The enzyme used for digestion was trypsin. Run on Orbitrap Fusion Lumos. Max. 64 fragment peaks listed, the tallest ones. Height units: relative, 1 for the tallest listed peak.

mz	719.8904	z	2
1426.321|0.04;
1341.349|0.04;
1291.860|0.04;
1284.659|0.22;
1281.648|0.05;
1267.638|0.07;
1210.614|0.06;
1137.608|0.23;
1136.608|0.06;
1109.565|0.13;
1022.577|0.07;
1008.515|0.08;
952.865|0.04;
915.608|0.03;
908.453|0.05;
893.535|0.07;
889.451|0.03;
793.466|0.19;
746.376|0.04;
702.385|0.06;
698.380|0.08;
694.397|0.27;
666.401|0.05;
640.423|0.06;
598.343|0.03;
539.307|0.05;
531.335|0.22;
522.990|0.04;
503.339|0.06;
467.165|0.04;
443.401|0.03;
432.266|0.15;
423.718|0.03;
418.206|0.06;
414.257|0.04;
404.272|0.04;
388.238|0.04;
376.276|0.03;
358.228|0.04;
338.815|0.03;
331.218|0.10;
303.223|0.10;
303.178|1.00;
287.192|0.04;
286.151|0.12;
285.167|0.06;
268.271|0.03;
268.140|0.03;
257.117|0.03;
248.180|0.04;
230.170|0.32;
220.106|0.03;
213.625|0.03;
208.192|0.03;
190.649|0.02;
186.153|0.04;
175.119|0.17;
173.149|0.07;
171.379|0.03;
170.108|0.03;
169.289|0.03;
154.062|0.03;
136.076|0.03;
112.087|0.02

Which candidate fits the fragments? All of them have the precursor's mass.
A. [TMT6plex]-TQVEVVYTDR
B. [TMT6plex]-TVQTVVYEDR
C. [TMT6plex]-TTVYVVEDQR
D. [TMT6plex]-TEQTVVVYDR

C, that is, [TMT6plex]-TTVYVVEDQR. Match counts for b and y ions: 2 for A, 2 for B, 10 for C and 2 for D.

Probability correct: 99%
Interpreted peaks:
| m/z | ion |
|---|---|
| 112.087 | R-NH3 immonium |
| 136.076 | Y immonium |
| 175.119 | y1 |
| 230.170 | intact tag |
| 285.167 | y2-H2O |
| 286.151 | y2-NH3 |
| 303.178 | y2 |
| 303.223 | a1 |
| 331.218 | b1 |
| 404.272 | a2 |
| 414.257 | b2-H2O |
| 418.206 | y3 |
| 432.266 | b2 |
| 503.339 | a3 |
| 531.335 | b3 |
| 666.401 | a4 |
| 694.397 | b4 |
| 793.466 | b5 |
| 908.453 | y7 |
| 1136.608 | b8 |